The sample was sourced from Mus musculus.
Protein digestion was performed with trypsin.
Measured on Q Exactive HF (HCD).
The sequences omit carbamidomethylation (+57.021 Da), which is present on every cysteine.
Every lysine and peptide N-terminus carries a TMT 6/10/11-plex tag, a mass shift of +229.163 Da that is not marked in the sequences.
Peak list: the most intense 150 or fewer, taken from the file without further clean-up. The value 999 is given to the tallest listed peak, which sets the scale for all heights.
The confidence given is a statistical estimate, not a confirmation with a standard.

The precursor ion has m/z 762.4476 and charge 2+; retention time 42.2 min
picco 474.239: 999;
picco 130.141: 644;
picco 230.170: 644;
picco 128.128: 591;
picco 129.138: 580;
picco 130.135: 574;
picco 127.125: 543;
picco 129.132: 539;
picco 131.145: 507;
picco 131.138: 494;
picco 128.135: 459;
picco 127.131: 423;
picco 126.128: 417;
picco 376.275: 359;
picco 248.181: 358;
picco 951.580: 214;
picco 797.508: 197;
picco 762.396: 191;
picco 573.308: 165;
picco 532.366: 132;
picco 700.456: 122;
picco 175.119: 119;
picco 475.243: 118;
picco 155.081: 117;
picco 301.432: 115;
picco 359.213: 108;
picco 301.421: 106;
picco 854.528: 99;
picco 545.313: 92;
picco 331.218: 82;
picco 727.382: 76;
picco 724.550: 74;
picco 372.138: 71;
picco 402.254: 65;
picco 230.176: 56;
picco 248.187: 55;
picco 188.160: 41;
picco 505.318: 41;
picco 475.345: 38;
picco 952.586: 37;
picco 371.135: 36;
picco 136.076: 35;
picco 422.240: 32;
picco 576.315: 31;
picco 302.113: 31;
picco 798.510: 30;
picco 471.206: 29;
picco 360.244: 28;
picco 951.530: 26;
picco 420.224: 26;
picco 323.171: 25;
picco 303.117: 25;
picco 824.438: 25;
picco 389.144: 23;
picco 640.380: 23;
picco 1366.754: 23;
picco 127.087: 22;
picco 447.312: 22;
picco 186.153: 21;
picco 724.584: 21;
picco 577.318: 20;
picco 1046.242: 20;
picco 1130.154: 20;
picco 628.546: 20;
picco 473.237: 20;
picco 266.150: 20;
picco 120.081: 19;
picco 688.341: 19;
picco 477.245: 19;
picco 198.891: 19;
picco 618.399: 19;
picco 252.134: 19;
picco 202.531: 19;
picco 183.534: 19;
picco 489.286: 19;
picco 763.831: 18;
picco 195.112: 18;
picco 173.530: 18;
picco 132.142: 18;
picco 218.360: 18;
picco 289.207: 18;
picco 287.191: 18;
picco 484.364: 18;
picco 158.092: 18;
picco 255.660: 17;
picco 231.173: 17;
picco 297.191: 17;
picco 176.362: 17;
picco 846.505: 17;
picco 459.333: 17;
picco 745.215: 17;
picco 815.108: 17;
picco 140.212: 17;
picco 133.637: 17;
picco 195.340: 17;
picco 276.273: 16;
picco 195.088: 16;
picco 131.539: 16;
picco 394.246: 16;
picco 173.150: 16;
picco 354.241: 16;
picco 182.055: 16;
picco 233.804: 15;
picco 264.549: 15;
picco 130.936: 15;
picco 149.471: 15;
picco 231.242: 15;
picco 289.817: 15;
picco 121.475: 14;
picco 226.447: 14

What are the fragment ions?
[(376.275, "y1 +K"), (475.345, "y2 +V"), (532.366, "y3 +G"), (700.456, "y5 +PA"), (797.508, "y6 +P"), (854.528, "y7 +G"), (951.580, "y8 +P"), (359.213, "b1 +E"), (474.239, "b2 +D"), (573.308, "b3 +V"), (727.382, "b5 +PG"), (824.438, "b6 +P"), (331.218, "a1"), (545.313, "a3"), (127.087, "int PG-28"), (155.081, "int PG"), (195.112, "int PP"), (252.134, "int PGP"), (266.150, "int PPA"), (323.171, "int GPPA"), (420.224, "int PGPPA"), (422.240, "int PPAGV"), (477.245, "int PGPPAG"), (230.170, "intact tag"), (126.128, "tag reporter"), (127.125, "tag reporter"), (127.131, "tag reporter"), (128.128, "tag reporter"), (128.135, "tag reporter"), (129.132, "tag reporter"), (129.138, "tag reporter"), (130.135, "tag reporter"), (130.141, "tag reporter"), (131.138, "tag reporter"), (131.145, "tag reporter"), (132.142, "tag reporter M+1"), (231.173, "intact tag M+1"), (475.243, "b2 M+1"), (798.510, "y6 M+1"), (952.586, "y8 M+1")]

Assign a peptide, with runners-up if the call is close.
EDVPGPPAGVK
How sure: very high

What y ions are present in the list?
y1, y2, y3, y5, y6, y7 and y8.

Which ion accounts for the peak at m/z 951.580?
The signal at m/z 951.580 is annotated y8: the last 8 residues (PGPPAGVK), charge 1+.

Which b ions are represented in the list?
b1, b2, b3, b5 and b6.

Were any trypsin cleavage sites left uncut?
It has none.